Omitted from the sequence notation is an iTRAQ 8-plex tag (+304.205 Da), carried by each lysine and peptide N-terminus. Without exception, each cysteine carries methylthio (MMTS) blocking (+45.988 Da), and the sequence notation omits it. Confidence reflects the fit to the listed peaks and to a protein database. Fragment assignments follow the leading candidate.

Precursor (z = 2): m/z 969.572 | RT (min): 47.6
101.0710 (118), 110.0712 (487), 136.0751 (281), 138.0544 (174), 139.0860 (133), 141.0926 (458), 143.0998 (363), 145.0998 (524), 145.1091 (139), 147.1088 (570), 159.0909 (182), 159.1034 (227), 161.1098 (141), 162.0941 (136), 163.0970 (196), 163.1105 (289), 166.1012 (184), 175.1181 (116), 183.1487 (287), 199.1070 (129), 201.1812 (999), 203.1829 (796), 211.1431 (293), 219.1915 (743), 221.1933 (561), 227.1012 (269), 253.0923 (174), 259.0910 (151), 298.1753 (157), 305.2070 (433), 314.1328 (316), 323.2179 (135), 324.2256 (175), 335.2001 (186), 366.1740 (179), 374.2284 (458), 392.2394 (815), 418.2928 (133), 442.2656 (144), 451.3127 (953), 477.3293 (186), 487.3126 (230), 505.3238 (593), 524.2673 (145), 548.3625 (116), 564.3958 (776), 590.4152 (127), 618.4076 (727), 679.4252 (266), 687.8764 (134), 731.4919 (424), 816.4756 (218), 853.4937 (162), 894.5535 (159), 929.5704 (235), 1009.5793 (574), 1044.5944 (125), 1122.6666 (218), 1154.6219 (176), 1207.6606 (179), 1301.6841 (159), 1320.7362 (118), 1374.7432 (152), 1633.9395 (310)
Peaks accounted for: 451.31 [y1], 564.40 [y2], 679.43 [y3], 816.48 [y4], 929.57 [y5], 1044.59 [y6], 1207.66 [y7], 1320.74 [y8], 392.24 [b1], 505.32 [b2], 618.41 [b3], 731.49 [b4], 894.55 [b5], 1009.58 [b6], 1122.67 [b7], 1374.74 [b9], 687.88 [b9^2+], 487.31 [b2-H2O], 477.33 [a2], 590.42 [a3], 253.09 [internal HD], 366.17 [internal DIH], 110.07 [immonium H], 136.08 [immonium Y]
Rank 1: SILLYDIHDLK
How sure: 0.99
Molecular formula: C76[13C]14H148N20[15N]2O24
Calculated monoisotopic mass: 1937.1447 Da
Matched intensity: 42%
Cleavages seen: 10 of 10
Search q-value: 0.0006
Order not fixed by the main ion series: none

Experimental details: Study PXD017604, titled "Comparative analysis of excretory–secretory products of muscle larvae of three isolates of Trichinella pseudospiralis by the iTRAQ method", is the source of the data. Sample species: Trichinella pseudospiralis. Recorded for this sample: material: excretory-secretory products of muscle larvae; time: muscle larva stage; isolates mixed: USA, Australia, Russia (2 channels each). Protease used: trypsin. Note that the instrument was Q Exactive.